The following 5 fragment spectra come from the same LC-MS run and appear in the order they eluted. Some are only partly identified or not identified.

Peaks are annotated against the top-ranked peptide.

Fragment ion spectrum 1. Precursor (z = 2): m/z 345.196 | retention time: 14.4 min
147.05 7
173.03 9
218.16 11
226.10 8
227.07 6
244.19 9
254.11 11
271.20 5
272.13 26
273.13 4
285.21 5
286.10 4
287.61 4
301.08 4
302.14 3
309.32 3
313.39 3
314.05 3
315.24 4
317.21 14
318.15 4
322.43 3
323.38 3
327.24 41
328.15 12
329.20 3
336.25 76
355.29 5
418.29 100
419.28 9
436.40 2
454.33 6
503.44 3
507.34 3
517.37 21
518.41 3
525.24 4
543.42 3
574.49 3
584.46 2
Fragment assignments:
ion	m/z
y1	147.05
b2	173.03
y2	218.16
a3	244.19
b3-H2O	254.11
b3	272.13
y3	317.21
precursor-H2O^2+	336.25
y4	418.29
y4 isotope	419.28
b5-H2O	454.33
y5	517.37
y5 isotope	518.41
b6-H2O	525.24
b6	543.42
First choice: DGVTVAK (90%)
Modified residues: none; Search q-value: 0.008

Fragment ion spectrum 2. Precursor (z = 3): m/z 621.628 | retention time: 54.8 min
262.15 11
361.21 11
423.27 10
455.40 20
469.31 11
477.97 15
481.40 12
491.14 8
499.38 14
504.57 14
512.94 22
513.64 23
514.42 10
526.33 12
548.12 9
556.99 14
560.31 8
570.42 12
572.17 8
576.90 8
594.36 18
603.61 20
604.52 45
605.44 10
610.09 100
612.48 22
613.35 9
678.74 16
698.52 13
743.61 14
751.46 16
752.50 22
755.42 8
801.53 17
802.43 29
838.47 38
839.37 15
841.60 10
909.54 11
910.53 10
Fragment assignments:
ion	m/z
y2	262.15
y3	361.21
y8^2+	455.40
b8^2+	477.97
y4-NH3	491.14
b9^2+	513.64
b10^2+	556.99
b11-H2O^2+	612.48
b12^2+	678.74
y6	751.46
b14^2+	801.53
y7	838.47
y7 isotope	839.37
b7	841.60
y8	909.54
First choice: QHEGLEM(+15.99)IASENFVSR (80%); alternatively anything else (20%)

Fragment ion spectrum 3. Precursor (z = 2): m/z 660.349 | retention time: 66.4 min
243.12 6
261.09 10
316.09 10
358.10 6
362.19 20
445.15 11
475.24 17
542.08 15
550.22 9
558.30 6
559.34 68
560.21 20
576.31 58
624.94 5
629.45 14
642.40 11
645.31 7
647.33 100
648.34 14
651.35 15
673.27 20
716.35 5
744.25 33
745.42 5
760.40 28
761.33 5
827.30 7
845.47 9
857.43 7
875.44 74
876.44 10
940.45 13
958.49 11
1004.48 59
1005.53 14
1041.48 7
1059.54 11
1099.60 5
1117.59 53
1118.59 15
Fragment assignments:
ion	m/z
b2	261.09
y3-NH3	358.10
b3	362.19
b4-H2O	445.15
b5-H2O	558.30
b5	576.31
y6-H2O	629.45
a6	645.31
y6	647.33
y6 isotope	648.34
precursor-H2O^2+	651.35
b6	673.27
y7	744.25
y7 isotope	745.42
b7	760.40
b7 isotope	761.33
y8	857.43
y9-H2O	940.45
y9	958.49
y10-H2O	1041.48
y10	1059.54
First choice: (+42.01)-MSTTIPSGKDIK (98%)
Modified residues: acetylation on the N-terminus; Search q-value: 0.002

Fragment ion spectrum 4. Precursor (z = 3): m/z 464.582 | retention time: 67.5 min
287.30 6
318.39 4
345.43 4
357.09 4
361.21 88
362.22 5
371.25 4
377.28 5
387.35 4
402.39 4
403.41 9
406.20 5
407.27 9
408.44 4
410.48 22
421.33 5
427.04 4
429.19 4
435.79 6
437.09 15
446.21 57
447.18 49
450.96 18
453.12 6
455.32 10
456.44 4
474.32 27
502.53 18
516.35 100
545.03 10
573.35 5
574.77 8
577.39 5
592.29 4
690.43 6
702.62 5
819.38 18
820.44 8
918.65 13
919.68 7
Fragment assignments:
ion	m/z
y3	361.21
y3 isotope	362.22
b8^2+	403.41
y8-H2O^2+	437.09
y8^2+	446.21
b9-H2O^2+	450.96
y4	474.32
b5 or y9-H2O^2+	502.53
b10^2+	516.35
b7	690.43
y6	702.62
b9	918.65
b9 isotope	919.68
First choice: VLSAMMGDLIVDK (70%); alternatively anything else (30%)

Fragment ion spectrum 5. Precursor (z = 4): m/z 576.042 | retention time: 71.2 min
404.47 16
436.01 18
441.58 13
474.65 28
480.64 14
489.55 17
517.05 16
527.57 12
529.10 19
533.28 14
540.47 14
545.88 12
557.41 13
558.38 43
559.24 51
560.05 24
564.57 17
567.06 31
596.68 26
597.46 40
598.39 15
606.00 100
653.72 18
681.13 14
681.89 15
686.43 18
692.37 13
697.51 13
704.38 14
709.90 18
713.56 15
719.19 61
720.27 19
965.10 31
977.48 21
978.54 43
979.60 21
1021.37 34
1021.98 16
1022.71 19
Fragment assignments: none made
First choice: none found

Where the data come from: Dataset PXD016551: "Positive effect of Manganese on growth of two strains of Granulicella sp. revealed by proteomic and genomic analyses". The sample is from Granulicella sp. Sample conditions: strain: WH15; genome: CP042596; material: cells (cytosolic protein extract); time: day 4 of growth; medium: PSYL5 medium. Proteolytic enzyme: trypsin. Spectra were recorded on LTQ Orbitrap Velos using CID fragmentation. Fragment tolerance: 0.5 m/z.